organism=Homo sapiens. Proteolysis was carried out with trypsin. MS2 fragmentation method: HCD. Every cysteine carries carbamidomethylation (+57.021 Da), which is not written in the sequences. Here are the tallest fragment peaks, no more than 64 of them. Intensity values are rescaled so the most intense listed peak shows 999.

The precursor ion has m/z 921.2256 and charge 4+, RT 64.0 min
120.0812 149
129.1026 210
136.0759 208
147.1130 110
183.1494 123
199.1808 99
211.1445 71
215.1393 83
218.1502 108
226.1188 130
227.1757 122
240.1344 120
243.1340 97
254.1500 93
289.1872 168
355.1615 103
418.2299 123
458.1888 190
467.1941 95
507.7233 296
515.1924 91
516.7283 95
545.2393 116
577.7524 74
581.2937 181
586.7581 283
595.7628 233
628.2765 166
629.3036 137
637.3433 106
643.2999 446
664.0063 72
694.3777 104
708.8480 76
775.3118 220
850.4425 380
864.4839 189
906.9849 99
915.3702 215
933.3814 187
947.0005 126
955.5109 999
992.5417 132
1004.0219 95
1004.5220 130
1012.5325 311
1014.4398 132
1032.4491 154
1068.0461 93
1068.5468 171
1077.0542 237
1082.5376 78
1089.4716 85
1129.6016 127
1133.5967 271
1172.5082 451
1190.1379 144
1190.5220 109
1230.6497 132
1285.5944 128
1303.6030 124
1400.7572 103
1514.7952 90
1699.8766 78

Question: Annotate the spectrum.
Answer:
147.11,y1
218.15,y2
289.19,y3
418.23,y4
581.29,y5
694.38,y6
864.48,y8
992.54,y9
1129.60,y10
1230.65,y11
1400.76,y13
1514.80,y14
1699.88,y16
850.44,y16++
906.98,y17++
955.51,y18++
637.34,y18+++
1012.53,y19++
1077.05,y20++
1133.60,y21++
1190.14,y22++
226.12,b2
355.16,b3
515.19,b4
628.28,b5
775.31,b6
933.38,b8
1032.45,b9
1089.47,b10
1190.52,b11
1303.60,b12
129.10,y1-H2O
947.00,y18-NH3++
1004.02,y19-NH3++
1068.05,y20-H2O++
1068.55,y20-NH3++
915.37,b8-H2O
1014.44,b9-H2O
1172.51,b11-H2O
1285.59,b12-H2O
183.15,PL-CO internal
199.18,LL-CO internal
211.14,PL internal
215.14,TL internal
227.18,LL internal
243.13,LE internal
136.08,Imm-Y
1004.52,y19-NH3++ iso1

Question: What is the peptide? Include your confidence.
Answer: PQECLM[Oxidation]GTVGTLLLENPLGQNGLTHQGLLYEAAK, firm

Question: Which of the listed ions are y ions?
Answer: y1, y2, y3, y4, y5, y6, y8, y9, y10, y11, y13, y14, y16, y17, y18, y19, y20, y21 and y22.

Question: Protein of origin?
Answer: Isoleucine--tRNA ligase, cytoplasmic (IARS1, P41252), residues 1183 to 1216.